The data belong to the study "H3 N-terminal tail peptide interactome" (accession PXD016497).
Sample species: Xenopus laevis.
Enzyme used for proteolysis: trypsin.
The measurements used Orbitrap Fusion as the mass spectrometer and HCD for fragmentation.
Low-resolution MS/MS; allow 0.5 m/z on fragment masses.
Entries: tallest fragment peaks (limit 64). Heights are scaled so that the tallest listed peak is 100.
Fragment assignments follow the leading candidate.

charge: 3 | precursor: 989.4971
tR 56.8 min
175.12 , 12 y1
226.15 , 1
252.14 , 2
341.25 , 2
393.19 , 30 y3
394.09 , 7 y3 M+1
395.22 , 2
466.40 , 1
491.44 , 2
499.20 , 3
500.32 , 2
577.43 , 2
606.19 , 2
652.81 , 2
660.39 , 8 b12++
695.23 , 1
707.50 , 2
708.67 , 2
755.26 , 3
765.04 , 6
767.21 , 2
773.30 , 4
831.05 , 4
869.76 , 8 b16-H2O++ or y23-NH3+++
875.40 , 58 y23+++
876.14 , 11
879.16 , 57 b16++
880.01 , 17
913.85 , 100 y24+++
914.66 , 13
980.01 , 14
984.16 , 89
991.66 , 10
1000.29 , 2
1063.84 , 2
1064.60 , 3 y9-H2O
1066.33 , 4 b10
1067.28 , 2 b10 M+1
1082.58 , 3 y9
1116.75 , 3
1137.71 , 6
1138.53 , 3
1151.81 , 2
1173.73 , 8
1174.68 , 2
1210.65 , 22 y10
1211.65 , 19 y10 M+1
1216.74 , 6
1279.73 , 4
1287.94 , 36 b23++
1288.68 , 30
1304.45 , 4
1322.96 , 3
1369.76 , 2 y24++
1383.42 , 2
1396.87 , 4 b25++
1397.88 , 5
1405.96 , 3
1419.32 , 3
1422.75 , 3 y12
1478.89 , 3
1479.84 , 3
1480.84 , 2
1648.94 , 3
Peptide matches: {"LDDSSSAFRSPRPQPDKLQFSVDAFR": "90%"}
Chemical formula: C130H200N38O42
Monoisotopic mass: 2965.4682 Da
Precursor mass error: +0.4 ppm
Matched intensity: 56%
Bond coverage: 9 of 25